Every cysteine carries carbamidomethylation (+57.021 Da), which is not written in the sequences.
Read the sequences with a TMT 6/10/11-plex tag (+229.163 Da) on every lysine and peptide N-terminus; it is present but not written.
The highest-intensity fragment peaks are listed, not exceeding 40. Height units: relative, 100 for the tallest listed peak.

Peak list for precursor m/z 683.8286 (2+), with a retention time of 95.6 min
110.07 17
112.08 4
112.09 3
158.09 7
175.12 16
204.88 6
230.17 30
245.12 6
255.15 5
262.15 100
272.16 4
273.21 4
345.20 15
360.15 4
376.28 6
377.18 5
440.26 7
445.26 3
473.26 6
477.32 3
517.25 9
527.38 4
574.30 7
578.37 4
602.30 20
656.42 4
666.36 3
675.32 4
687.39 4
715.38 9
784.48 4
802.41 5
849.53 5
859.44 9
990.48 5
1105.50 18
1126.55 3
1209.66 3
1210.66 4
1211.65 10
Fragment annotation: y1 +R = 175.12, y2 +S = 262.15, y3 +N[Deamidated] = 377.18, b1 +D = 345.20, b2 +Q = 473.26, b3 +E = 602.30, b4 +I = 715.38, b5 +S = 802.41, b6 +G = 859.44, b7 +M = 990.48, b8 +N[Deamidated] = 1105.50, y1-NH3 = 158.09, y2-NH3 = 245.12, y3-NH3 = 360.15, a2 = 445.26, a3 = 574.30, a4 = 687.39, immonium R-NH3 = 112.09, cleaved tag = 230.17
Peptide candidates:
- DQEISGMN[Deamidated]SR	almost certain
Chemical formula: C51[13C]4H92N15[15N]O22S
Theoretical neutral mass: 1365.6397 Da
Intensity explained: 70%
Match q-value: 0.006
Protein: Myosin (A0A023PPQ5)
Location: 1083-1092

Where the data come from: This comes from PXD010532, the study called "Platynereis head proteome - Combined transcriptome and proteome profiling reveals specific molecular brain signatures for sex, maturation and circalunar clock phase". Species of origin: Platynereis dumerilii. Sample details: material: head; time: immature; mixed in run: new moon and free-running full moon, immature heads. Protease used: trypsin. Tandem mass spectra were obtained on Q Exactive by means of HCD fragmentation.